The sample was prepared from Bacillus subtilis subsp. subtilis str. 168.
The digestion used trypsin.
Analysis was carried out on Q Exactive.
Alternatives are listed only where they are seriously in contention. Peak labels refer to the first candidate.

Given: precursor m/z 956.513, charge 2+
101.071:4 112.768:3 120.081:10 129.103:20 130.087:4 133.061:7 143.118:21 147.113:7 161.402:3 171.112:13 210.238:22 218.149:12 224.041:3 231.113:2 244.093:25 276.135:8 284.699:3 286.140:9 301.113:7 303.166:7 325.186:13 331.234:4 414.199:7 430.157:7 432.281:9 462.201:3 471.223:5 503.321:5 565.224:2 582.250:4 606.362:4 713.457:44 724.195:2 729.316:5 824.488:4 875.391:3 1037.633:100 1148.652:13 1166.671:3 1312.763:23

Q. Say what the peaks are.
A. y1 +K = 147.113; y2 +A = 218.149; y3 +I = 331.234; y4 +T = 432.281; y5 +A = 503.321; y7 +PL = 713.457; y10 +PVQ = 1037.633; y12 +FQ = 1312.763; b2 +GI = 171.112; b3 +D = 286.140; b4 +Q = 414.199; b5 +G = 471.223; b8 +EFQ = 875.391; y1-H2O = 129.103; y1-NH3 = 130.087; y8-NH3 = 824.488; b6-H2O = 582.250; b7-H2O = 729.316; a2 = 143.118; int DQ = 244.093; int FQ = 276.135; int DQG = 301.113; int QPV = 325.186; int DQGE = 430.157; int QGEF = 462.201; int PVQPLA = 606.362; immonium Q = 101.071; immonium F = 120.081

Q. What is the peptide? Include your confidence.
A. GIDQGEFQPVQPLATIAK (confidence 99%)

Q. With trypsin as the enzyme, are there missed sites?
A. Count: 0.

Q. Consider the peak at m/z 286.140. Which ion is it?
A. The signal at m/z 286.140 corresponds to b3, namely the first 3 residues (GID), charge 1+.

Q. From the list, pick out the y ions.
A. y1, y2, y3, y4, y5, y7, y10 and y12.

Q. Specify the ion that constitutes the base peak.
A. Assignment for m/z 1037.633: y10, i.e. the last 10 residues (PVQPLATIAK), charge 1+.